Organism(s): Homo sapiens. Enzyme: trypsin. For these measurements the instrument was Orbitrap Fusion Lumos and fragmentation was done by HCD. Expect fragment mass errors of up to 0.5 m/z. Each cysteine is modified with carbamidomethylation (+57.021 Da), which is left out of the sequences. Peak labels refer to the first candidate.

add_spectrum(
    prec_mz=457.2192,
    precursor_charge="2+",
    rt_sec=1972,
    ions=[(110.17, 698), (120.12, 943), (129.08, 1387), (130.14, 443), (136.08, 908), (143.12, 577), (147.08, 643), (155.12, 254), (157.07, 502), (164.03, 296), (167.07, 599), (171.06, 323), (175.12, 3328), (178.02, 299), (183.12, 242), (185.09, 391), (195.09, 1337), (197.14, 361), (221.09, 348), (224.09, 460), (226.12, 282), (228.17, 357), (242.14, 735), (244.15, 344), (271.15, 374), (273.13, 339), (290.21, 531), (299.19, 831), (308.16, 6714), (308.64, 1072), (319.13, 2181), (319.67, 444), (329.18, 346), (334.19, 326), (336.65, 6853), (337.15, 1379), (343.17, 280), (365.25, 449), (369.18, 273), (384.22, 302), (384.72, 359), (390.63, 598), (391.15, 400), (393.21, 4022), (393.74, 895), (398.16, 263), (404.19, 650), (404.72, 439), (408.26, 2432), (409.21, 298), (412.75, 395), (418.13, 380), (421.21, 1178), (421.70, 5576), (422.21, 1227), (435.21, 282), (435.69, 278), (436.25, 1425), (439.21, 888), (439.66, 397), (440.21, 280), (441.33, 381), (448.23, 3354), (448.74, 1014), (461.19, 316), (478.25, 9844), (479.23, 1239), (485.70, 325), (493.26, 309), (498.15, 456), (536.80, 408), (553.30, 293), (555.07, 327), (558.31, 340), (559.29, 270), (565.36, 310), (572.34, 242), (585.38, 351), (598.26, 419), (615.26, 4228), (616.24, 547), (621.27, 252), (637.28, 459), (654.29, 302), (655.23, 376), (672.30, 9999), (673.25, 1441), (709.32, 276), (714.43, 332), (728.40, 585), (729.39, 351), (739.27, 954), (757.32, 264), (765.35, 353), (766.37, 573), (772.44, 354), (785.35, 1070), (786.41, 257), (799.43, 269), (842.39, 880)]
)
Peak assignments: 110.17 is imm. H, 129.08 is b2, 175.12 is y1, 224.09 is b3-H2O, 242.14 is b3, 273.13 is y2-NH3, 290.21 is y2, 299.19 is b4, 308.16 is y5(2+), 336.65 is y6(2+), 393.21 is y7(2+), 404.19 is y3-NH3, 408.26 is a5, 421.21 is y3, 421.70 is y8(2+), 436.25 is b5, 448.23 is p-H2O(2+), 461.19 is y4-NH3, 478.25 is y4, 479.23 is y4 isotope, 493.26 is b6, 598.26 is y5-NH3, 615.26 is y5, 616.24 is y5 isotope, 654.29 is y6-H2O, 655.23 is y6-NH3, 672.30 is y6, 673.25 is y6 isotope, 739.27 is b8, 785.35 is y7, 786.41 is y7 isotope, 842.39 is y8
Interpretation: AGLGHGMDR
Match probability: 0.99
Explained intensity: 69% | Bond coverage: 8 of 8 | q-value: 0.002 | Source protein: Heterogeneous nuclear ribonucleoprotein M (HNRNPM, P52272) | Taxon: Homo sapiens | Precursor neutral mass: 912.424 Da | Termini: one end was not made by the enzyme | Residues the ladder does not order: none